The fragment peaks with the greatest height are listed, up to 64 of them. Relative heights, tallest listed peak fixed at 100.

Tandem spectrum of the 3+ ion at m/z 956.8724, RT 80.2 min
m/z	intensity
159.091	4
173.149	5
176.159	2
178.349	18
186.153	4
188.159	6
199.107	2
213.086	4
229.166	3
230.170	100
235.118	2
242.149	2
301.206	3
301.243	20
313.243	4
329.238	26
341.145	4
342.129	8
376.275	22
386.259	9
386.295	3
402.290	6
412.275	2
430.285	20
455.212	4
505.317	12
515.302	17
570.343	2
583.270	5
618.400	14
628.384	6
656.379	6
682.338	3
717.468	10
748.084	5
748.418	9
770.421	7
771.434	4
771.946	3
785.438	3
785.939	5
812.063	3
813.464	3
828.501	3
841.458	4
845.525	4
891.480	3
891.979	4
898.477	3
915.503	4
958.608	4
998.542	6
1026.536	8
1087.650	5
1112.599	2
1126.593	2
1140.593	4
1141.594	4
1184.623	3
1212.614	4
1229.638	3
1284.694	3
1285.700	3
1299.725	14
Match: [TMT6plex]-VTPENAGQWK[TMT6plex]PDELQVLEK[TMT6plex]
Probability: 0.99
Modified residues: a TMT 6/10/11-plex tag on the N-terminus, a TMT 6/10/11-plex tag on K10 and a TMT 6/10/11-plex tag on K19
Error: -1.7 ppm
Bonds covered: 16 of 18
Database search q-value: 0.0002
Neutral mass: 2867.595 Da
Order taken from the database: P3-E4, P11-D12
Ions assigned: 159.091 imm. W; 199.107 TP internal; 213.086 PD internal; 230.170 tag ion; 242.149 LQ internal; 301.243 a1; 329.238 b1; 341.145 PEN internal; 342.129 PDE internal; 376.275 y1; 402.290 a2; 412.275 b2-H2O; 430.285 b2; 455.212 PDEL internal; 505.317 y2; 570.343 K[TMT6plex]PD internal; 583.270 PDELQ internal; 618.400 y3; 628.384 a4; 656.379 b4; 682.338 PDELQV internal; 717.468 y4; 770.421 b5; 785.438 b10²⁺; 813.464 a6; 828.501 y5-NH3; 841.458 b6; 845.525 y5; 891.480 b12²⁺; 891.979 b12²⁺ 13C; 898.477 b7; 958.608 y6; 998.542 a8; 1026.536 b8; 1087.650 y7; 1184.623 a9; 1212.614 b9; 1299.725 y9

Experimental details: The study covers Homo sapiens and Mus musculus. Recorded for this sample: material: patient-derived xenograft tumor; clinical group: ER-positive breast cancer; fraction: 04. The sample was digested using trypsin. Acquired on LTQ Orbitrap with HCD.